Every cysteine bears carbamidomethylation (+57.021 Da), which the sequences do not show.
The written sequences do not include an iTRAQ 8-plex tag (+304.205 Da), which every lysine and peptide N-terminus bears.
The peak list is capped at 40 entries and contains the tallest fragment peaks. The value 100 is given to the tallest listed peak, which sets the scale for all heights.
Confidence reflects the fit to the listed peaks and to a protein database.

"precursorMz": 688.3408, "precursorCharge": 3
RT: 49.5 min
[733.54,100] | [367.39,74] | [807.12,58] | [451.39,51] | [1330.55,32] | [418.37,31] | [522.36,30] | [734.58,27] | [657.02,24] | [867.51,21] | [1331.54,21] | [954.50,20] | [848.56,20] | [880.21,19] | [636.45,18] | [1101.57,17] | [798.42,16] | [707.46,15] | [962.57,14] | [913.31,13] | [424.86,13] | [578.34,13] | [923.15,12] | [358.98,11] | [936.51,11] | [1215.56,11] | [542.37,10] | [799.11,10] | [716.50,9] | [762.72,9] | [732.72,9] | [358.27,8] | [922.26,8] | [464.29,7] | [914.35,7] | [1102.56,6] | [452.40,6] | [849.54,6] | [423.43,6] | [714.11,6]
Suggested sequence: LCECSFNDPNAK
Estimated confidence: secure
Modifications: only the fixed ones
Formula: C73[13C]14H139N23[15N]2O28S2
Theoretical neutral mass: 2062.0073 Da
Mass error: -3.3 ppm
Cleavages seen: 11 of 11
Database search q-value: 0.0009
From protein: Zinc finger RNA-binding protein (Zfr, Q562A2)
Residues: 585-596
Peaks accounted for: y4 at 733.54, y4++ at 367.39, b11++ at 807.12, y1 at 451.39, b8 at 1330.55, b1 at 418.37, y2 at 522.36, y4 iso1 at 734.58, b8-H2O++ at 657.02, b4 at 867.51, b8 iso1 at 1331.54, b5 at 954.50, y5 at 848.56, y3 at 636.45, b6 at 1101.57, b3 at 707.46, y6 at 962.57, y5++ at 424.86, b2 at 578.34, b5-H2O at 936.51, b7 at 1215.56, b6-H2O++ at 542.37, y4-NH3 at 716.50, b6 iso1 at 1102.56, y1 iso1 at 452.40

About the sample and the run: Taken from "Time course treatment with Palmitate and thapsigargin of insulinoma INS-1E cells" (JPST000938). Organism(s): Rattus rattus. Conditions of this sample: material: INS-1E insulinoma cells; strain: INS-1E. Digestion was done with trypsin. Note that the data were acquired on LTQ Orbitrap Velos with CID fragmentation. Expect fragment mass errors of up to 0.5 m/z.